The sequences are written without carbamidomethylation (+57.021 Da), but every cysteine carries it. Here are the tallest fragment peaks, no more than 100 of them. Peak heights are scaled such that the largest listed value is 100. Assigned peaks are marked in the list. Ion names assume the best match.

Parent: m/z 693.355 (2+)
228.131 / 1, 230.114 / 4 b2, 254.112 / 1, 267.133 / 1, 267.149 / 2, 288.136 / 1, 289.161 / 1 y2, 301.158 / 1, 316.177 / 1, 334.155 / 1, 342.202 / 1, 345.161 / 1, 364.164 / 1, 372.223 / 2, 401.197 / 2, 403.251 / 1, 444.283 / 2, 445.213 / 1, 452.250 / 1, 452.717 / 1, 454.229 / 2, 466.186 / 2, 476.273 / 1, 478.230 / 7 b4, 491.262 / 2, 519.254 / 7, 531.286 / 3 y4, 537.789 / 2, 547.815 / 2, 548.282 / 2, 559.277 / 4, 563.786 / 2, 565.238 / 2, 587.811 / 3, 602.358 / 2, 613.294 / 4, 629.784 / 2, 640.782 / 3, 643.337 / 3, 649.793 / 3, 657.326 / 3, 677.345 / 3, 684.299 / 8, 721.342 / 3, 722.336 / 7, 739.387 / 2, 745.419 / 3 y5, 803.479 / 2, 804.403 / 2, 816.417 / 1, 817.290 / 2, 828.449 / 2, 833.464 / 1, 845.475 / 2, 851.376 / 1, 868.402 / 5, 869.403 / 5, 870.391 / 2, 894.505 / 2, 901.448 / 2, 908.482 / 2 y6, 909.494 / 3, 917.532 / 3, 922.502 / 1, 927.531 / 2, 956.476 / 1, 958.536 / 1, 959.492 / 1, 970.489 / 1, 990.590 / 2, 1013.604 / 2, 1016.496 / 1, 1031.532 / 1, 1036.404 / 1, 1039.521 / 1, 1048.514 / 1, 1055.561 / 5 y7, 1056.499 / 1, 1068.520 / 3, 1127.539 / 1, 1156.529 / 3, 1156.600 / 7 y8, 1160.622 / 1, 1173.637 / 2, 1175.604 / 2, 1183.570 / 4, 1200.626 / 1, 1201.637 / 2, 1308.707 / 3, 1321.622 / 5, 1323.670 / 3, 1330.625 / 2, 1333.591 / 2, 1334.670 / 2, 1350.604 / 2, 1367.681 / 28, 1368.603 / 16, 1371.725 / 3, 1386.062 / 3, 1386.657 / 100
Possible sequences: {"TQTFYK[hydroxyisobutyryl]ELNR": "40%", "something else": "60%"}

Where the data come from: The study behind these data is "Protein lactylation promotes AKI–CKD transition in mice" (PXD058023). The biological material was derived from Mus musculus. Conditions of this sample: material: kidney. Proteolytic enzyme: trypsin. Instrument of acquisition: timsTOF Pro. The software merged each recognised isotope cluster into one peak at charge 1.